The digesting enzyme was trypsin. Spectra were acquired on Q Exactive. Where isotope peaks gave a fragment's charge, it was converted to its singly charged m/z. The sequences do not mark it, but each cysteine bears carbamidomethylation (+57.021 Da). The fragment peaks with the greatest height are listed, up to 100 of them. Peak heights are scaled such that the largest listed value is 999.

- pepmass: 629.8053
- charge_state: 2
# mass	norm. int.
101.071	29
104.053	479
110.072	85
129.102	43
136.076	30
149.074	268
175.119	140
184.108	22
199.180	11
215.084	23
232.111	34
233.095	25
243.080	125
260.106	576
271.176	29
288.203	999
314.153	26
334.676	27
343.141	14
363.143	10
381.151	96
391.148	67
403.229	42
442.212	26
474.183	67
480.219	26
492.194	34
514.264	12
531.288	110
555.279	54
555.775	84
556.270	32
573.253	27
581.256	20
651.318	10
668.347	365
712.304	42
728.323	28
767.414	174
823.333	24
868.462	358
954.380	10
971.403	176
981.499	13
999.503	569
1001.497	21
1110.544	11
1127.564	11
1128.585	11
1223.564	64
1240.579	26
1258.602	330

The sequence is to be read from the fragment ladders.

The precursor, m/z 629.8053 with charge state 2+, has neutral mass 1257.596 Da.

Series: y; read from: C-terminus; start: water plus a proton (19.018):
y1 175.119: +156.101 = R
y2 288.203: +113.084 = L/I
y3 403.229: +115.026 = D
y4 531.288: +128.059 = Q
y5 668.347: +137.059 = H
y6 767.414: +99.067 = V
y7 868.462: +101.048 = T
y8 999.503: +131.041 = M
y9 1127.564: +128.061 = Q
Last y ion to whole peptide (MH+): 131.04 = M

Beginning at a proton (1.007), read the b ions from the N-terminus:
b2 260.106: +259.099 = a gap (could be C(+57.02) + V, or M + Q, in either order)
b3 391.148: +131.042 = M
b4 492.194: +101.046 = T
b6 728.323: +236.129 = a gap (could be H + V, in either order)
b8 971.403: +243.080 = a gap (could be D + Q, or E + N, in either order)
The last b ion falls 269.19 short of MH+ minus water, which corresponds to a gap (could be L/I + R, in either order)

Answer: the peptide is MQMTVHQDIR, with calculated mass 1257.596 Da. Caveat: nothing in these steps tells L from I.

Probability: 0.99
Annotated peaks:
y1: 175.119
y2: 288.203
y3: 403.229
y4: 531.288
y5: 668.347
y5²⁺: 334.676
y6: 767.414
y7: 868.462
y8: 999.503
y9: 1127.564
b2: 260.106
b3: 391.148
b4: 492.194
b6: 728.323
b8: 971.403
y2-NH3: 271.176
y4-NH3: 514.264
y5-NH3: 651.318
y8-H2O: 981.499
y9-NH3: 1110.544
y9-H2O²⁺: 555.279
y9-NH3²⁺: 555.775
b2-NH3: 243.080
b4-H2O: 474.183
b5-H2O: 573.253
b8-NH3: 954.380
a2: 232.111
precursor: 1258.602
int(MT-H2O): 215.084
int(MT): 233.095
int(HQD): 381.151
int(VHQD): 480.219
immonium Q: 101.071
immonium M: 104.053
immonium H: 110.072